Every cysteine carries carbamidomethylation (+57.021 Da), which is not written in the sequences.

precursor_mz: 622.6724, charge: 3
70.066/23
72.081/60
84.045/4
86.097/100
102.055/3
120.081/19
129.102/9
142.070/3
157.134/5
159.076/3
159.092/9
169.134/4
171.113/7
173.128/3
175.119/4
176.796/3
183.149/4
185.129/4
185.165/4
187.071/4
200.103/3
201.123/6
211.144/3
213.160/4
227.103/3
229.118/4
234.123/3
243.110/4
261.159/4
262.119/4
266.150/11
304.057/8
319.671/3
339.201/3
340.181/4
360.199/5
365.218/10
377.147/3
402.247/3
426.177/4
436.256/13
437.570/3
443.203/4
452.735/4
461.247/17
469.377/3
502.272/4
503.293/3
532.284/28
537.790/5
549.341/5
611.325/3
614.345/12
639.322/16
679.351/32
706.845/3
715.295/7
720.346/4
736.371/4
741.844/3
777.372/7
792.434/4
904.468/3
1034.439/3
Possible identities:
1. QAWGPVPPAVAIFATNAR: almost certain, 99%
Mods: none
Precursor error: +0.3 ppm
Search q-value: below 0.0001
Protein match: Amidohydrolase (CNAG_02151, J9VSS1)
Protein positions: 407-424
Explained peaks: 86.097 = immonium L/I | 72.081 = immonium V | 679.351 = y6+ | 532.284 = y5+ | 70.066 = immonium P | 120.081 = immonium F | 461.247 = y4+ | 639.322 = b6+ | 436.256 = internal-PPAVA | 614.345 = y12++ | 266.150 = internal-PPA | 365.218 = internal-VPPA | 159.092 = immonium W | 171.113 = internal-AV | 157.134 = internal-AI-CO | 360.199 = y3+ | 549.341 = internal-PPAVAI | 261.159 = internal-IF | 443.203 = b4+ | 736.371 = b7+ | 175.119 = y1+ | 340.181 = y6++ | 792.434 = y7+ | 426.177 = b4-NH3+ | 84.045 = immonium Q-NH3 | 185.129 = internal-AI | 200.103 = b2+ | 611.325 = a6+ | 339.201 = internal-PAVA | 904.468 = b9+
Probable second peptide in the scan: NFDFIVLGGGAGGCTVAGR (3+, m/z 623.31): 262.119 = b2+ | 377.147 = b3+ | 402.247 = y4+ | 503.293 = y5+ | 720.346 = y7+

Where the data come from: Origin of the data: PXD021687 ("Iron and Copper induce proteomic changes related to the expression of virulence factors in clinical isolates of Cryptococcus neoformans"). Material from Cryptococcus neoformans VNI was analysed. Sample details: strain: clinical isolate 2807 (VNI); material: cytoplasmic protein extract of yeast cells; medium: minimal medium. Digested with trypsin. Instrument: Q Exactive HF.